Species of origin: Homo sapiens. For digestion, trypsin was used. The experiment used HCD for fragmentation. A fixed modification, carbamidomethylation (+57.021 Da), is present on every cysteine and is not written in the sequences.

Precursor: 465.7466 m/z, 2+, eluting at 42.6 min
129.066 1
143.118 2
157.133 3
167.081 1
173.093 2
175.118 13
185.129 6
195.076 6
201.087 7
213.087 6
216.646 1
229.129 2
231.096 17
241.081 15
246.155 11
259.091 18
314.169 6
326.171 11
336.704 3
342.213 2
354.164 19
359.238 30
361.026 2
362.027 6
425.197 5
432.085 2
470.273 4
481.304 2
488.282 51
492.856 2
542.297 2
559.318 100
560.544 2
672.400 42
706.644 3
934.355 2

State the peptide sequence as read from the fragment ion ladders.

For the precursor at m/z 465.7466 in charge state 2+, the neutral mass is 929.479 Da.

Here is the y series, read from the C-terminus and starting from water plus a proton (19.018):
y1 175.118: +156.100 = R
y2 246.155: +71.037 = A
y3 359.238: +113.083 = L/I
y4 488.282: +129.044 = a gap consistent with E
y5 559.318: +71.036 = A
y6 672.400: +113.082 = L/I
Remainder from the last y ion to MH+: 258.09 = a gap consistent with E + E

What the steps support is <gap 258.09>LA<gap 129.044>LAR; they leave the rest open. Each L may be isoleucine.

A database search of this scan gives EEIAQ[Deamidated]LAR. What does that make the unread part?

EE accounts for the 258.09 gap (calc. 258.085).
Q[Deamidated] accounts for the 129.044 gap (calc. 129.043).
The whole peptide comes to 929.482 Da, against 929.479 measured.

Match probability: 0.99
Peak identities: 157.133 -> internal IA-CO, 173.093 -> internal AQ[Deamidated]-CO, 175.118 -> y1, 185.129 -> internal IA, 201.087 -> internal AQ[Deamidated], 229.129 -> y2-NH3, 231.096 -> a2, 241.081 -> b2-H2O, 246.155 -> y2, 259.091 -> b2, 314.169 -> internal EIA, 336.704 -> y6++, 342.213 -> y3-NH3, 354.164 -> b3-H2O, 359.238 -> y3, 425.197 -> b4-H2O, 470.273 -> y4-H2O, 488.282 -> y4, 542.297 -> y5-NH3, 559.318 -> y5, 672.400 -> y6